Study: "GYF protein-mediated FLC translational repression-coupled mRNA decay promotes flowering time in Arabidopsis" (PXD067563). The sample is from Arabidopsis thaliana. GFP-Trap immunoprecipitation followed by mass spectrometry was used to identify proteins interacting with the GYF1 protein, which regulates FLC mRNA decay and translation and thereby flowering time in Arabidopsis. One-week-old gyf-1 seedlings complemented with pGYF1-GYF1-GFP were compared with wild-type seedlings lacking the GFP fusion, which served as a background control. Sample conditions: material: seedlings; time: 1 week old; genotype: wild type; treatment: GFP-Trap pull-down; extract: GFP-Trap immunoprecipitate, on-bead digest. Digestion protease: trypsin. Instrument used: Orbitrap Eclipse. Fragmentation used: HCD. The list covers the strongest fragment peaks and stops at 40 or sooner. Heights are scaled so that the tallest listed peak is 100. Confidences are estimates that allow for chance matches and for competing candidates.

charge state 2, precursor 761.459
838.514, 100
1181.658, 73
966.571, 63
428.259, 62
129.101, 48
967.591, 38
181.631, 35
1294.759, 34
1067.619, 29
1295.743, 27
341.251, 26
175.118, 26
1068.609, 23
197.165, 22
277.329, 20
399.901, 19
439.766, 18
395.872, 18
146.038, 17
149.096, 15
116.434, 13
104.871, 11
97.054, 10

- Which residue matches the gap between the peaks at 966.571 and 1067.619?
  Delta = 101.048; match: threonine (T) (residue mass 101.048).

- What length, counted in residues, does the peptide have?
  15 amino acid residues.

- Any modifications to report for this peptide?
  No reportable modification.

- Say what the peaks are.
  175.118 y1 | 341.251 b3 | 428.259 y4 | 838.514 y8 | 966.571 y10 | 1067.619 y11 | 1181.658 y12 | 1294.759 y13

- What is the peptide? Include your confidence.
  1. KVLNTGAPITVPVGR (very strong, 99%)

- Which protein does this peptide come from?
  ATP synthase subunit beta-1, mitochondrial (At5g08670, P83483), residues 149 to 163 (not unique: other genes encoding it, 7).

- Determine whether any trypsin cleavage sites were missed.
  Missed after K1; count 1.